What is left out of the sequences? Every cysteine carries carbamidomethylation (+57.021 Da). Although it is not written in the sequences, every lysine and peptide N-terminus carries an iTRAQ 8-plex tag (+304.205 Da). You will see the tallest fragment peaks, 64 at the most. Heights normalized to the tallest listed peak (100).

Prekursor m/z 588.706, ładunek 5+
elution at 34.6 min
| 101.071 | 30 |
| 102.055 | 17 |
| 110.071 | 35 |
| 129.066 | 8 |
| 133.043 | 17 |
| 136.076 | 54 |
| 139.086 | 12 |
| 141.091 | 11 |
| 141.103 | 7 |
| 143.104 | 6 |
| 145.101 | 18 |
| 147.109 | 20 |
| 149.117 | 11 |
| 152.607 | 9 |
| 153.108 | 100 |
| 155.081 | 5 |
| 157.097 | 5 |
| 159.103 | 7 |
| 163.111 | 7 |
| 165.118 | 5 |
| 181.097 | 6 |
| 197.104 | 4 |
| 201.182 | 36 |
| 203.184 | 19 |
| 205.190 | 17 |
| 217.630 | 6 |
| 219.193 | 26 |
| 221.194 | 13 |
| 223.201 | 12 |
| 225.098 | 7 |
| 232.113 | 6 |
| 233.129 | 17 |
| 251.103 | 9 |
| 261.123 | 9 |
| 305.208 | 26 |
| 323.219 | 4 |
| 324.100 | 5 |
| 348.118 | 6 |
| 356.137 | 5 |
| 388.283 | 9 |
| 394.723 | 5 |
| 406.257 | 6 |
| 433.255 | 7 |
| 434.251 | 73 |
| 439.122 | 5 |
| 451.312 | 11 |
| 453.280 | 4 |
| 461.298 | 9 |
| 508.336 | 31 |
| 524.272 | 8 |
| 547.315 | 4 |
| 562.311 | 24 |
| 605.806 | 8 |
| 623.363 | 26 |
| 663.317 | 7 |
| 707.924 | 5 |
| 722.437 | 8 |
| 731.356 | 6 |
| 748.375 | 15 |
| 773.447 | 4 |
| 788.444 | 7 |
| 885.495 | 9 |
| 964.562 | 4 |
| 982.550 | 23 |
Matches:
- EQADYCVSHMKPYVDGK - 99%
Modifications: only the fixed ones
Elemental formula: C108[13C]21H203N32[15N]3O38S2
Calculated mass: 2938.5085 Da
Cleavages seen: 11 of 16
Measured neutral mass: 2938.494 Da
Order taken from the database: A3-D4, Y5-H9
Labelled peaks: Q immonium (101.071), E immonium (102.055), H immonium (110.071), C(cam) immonium (133.043), Y immonium (136.076), cleaved tag (305.208), int. SHM (356.137), a1 (406.257), b1 (434.251), y1 (451.312), y2 (508.336), b2 (562.311), y3 (623.363), y7(2+) (707.924), y4 (722.437), b4-NH3 (731.356), b4 (748.375), y8(2+) (773.447), y5 (885.495), y6 (982.550)

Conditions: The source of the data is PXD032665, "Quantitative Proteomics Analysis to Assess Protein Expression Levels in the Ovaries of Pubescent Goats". Sampled organism(s): Capra hircus. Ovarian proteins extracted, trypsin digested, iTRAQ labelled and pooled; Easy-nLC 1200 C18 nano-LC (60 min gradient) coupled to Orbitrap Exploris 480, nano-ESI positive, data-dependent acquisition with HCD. The protease used was trypsin.